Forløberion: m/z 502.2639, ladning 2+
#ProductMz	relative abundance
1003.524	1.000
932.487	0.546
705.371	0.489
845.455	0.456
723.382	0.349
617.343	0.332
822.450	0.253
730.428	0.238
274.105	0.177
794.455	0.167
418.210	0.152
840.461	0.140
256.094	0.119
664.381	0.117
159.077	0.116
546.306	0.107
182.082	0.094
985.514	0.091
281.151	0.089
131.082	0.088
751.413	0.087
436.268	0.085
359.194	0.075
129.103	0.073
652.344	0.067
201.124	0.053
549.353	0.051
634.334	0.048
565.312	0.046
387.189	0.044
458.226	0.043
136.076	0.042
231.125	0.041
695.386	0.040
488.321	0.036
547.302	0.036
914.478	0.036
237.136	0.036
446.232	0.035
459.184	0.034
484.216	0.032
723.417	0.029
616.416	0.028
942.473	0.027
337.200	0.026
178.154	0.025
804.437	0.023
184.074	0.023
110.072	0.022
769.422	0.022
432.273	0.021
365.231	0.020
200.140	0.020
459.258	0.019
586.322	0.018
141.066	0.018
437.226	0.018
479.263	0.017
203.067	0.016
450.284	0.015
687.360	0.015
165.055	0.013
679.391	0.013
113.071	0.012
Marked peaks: y(1) +Y 182.082; y(2) +V 281.151; y(3) +H 418.210; y(4) +K 546.306; y(5) +A 617.343; y(6) +I 730.428; y(7) +D 845.455; y(8) +S 932.487; b(2) +AS 159.077; b(3) +D 274.105; b(4) +I 387.189; b(5) +A 458.226; b(6) +K 586.322; b(7) +H 723.382; b(8) +V 822.450; y(8)-H2O 914.478; b(2)-H2O 141.066; b(3)-H2O 256.094; b(7)-H2O 705.371; b(8)-H2O 804.437; a(2) 131.082; a(4) 359.194; a(7) 695.386; a(8) 794.455; precursor 1003.524; internal-AK 200.140; internal-SD 203.067; internal-HV 237.136; internal-AKH 337.200; internal-KHV 365.231; internal-AKHV 436.268; internal-IAKH 450.284; immonium H 110.072; immonium Y 136.076
Top candidate: ASDIAKHVY
P(correct): 99%
Chemical formula: C45H70N12O14
Monoisotopic mass: 1002.5134 Da
Precursor mass error: -0.2 ppm
Bond coverage: 8 of 8
Stretches of unproven order: none

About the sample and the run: organism=Homo sapiens. The spectra come from peptides that were not subjected to protease digestion. Instrument = Orbitrap Fusion Lumos.